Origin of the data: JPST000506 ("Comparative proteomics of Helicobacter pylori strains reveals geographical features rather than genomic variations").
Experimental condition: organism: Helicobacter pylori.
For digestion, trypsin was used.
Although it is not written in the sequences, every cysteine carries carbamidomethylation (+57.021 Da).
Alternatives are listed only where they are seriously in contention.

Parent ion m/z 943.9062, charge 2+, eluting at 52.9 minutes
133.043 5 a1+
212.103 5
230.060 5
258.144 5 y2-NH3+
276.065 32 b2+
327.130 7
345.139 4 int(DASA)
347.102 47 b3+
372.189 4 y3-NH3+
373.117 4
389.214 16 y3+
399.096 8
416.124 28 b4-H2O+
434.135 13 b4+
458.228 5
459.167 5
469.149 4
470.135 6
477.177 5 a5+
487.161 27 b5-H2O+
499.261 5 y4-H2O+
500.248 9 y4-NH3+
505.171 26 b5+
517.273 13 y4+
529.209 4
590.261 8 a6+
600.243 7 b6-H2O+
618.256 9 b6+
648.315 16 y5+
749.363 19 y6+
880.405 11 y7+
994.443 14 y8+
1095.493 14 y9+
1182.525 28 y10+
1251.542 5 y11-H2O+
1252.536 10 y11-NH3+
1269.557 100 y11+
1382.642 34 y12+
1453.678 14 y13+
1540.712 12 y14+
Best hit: CDASAISSTNMTMQNQK (very strong)
Modifications: only the fixed ones | Elemental formula: C72H123N23O30S3 | Calculated mass: 1885.7968 Da | Precursor mass error: +0.5 ppm | Explained intensity: 91% | Bonds covered: 13 of 16 | Measured neutral mass: 1885.798 Da | Residues the ladder does not order: C1-D2, N15-K17